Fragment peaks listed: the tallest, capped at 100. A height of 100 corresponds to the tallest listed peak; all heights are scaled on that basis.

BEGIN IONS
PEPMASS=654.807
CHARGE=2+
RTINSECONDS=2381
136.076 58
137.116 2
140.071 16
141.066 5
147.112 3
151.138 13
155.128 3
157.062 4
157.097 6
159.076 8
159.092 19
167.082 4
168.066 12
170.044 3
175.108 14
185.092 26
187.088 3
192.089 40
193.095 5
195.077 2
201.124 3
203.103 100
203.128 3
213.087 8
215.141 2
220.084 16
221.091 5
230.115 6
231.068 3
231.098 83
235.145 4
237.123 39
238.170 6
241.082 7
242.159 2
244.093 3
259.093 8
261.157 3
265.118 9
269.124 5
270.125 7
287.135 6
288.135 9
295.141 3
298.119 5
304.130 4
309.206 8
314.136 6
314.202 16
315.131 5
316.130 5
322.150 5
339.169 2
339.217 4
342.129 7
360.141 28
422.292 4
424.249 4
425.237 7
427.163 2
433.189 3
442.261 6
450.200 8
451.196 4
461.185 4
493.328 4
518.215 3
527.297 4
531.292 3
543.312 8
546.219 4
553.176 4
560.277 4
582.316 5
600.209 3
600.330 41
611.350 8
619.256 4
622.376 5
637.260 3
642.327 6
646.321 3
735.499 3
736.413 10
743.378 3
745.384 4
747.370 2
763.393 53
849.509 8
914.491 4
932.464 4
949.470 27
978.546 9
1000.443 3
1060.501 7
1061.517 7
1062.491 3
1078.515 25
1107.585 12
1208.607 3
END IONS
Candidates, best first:
1. TEEWYGTQYK(+4.03) 0.99
Modified residues: a SILAC label on K10; Formula: C60H77[2H]4N13O20; Calculated monoisotopic mass: 1307.5972 Da; Cleavages seen: 8 of 9; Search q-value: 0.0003; Species: Homo sapiens; Measured neutral mass: 1307.599 Da
Fragment ions: 151.138 = y1, 314.202 = y2, 442.261 = y3, 543.312 = y4, 600.330 = y5, 763.393 = y6, 949.470 = y7, 1078.515 = y8, 231.098 = b2, 360.141 = b3, 546.219 = b4, 424.249 = y3-H2O, 425.237 = y3-NH3, 582.316 = y5-H2O, 745.384 = y6-H2O, 1060.501 = y8-H2O, 213.087 = b2-H2O, 342.129 = b3-H2O, 203.103 = a2, 141.066 = int GT-H2O, 159.076 = int GT, 221.091 = int YG, 230.115 = int TQ, 241.082 = int EE-H2O, 259.093 = int EE, 269.124 = int GTQ-H2O, 287.135 = int GTQ, 288.135 = int EW-CO, 298.119 = int EW-H2O, 316.130 = int EW, 450.200 = int YGTQ, 136.076 = imm Y, 159.092 = imm W

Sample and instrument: Source species: Homo sapiens. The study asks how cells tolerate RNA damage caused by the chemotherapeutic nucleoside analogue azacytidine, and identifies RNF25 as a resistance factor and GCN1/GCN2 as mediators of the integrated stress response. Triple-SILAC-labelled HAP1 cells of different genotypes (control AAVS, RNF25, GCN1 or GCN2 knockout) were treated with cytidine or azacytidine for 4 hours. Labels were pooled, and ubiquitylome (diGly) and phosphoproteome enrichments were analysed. Sample conditions: strain: HAP1; material: cells; dose: 5 µM; time: 4 hours; extract: diGly (ubiquitin remnant) peptide enrichment. enzyme=trypsin. Acquired on Q Exactive Plus with HCD.